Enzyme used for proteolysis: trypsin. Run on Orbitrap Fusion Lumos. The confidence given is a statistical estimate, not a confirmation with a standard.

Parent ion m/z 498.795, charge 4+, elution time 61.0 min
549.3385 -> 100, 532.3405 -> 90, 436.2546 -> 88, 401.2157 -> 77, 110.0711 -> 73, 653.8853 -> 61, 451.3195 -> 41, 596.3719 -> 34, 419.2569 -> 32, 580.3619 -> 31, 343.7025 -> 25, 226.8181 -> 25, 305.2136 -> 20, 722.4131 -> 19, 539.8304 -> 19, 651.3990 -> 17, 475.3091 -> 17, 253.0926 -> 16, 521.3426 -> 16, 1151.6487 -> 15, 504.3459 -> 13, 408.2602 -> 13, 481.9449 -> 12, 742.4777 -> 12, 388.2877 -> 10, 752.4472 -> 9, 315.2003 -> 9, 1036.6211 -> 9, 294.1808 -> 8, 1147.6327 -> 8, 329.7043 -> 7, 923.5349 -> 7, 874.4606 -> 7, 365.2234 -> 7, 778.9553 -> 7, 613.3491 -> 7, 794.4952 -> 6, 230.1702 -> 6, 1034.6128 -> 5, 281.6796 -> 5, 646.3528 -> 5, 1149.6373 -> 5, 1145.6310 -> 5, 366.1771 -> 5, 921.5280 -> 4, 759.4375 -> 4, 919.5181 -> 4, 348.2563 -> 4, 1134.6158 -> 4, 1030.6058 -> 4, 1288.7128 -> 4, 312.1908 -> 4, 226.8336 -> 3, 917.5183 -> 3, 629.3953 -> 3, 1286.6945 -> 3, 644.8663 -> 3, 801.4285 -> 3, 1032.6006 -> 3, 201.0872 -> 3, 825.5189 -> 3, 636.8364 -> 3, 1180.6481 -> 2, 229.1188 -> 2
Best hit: (tmtpro)-MIHDLEATGIRK(tmtpro) (0.99)
Modified residues: a TMTpro tag on the N-terminus and a TMTpro tag on K12
Formula: C75[13C]14H152N20[15N]4O24S
Order not fixed by the main ion series: A7-G9, I10-R11
Labelled peaks:
m/z 110.0711: imm H
m/z 201.0872: int EA
m/z 229.1188: int DL
m/z 253.0926: int HD
m/z 305.2136: cleaved tag
m/z 343.7025: b3++
m/z 366.1771: int IHD
m/z 401.2157: b4++
m/z 408.2602: a1
m/z 436.2546: b1
m/z 451.3195: y1
m/z 475.3091: y6++
m/z 481.9449: y10+++
m/z 521.3426: a2
m/z 539.8304: y7++
m/z 549.3385: b2
m/z 596.3719: y8++
m/z 636.8364: b9++
m/z 653.8853: y9++
m/z 722.4131: y10++
m/z 778.9553: y11++
m/z 801.4285: b4
Probable second peptide in the scan: (tmtpro)-NLPLTAEK(tmtpro), 3+, precursor 498.64. Ions: b2 532.3405, y2 580.3619, b3 629.3953, y3 651.3990, b4 742.4777, y4 752.4472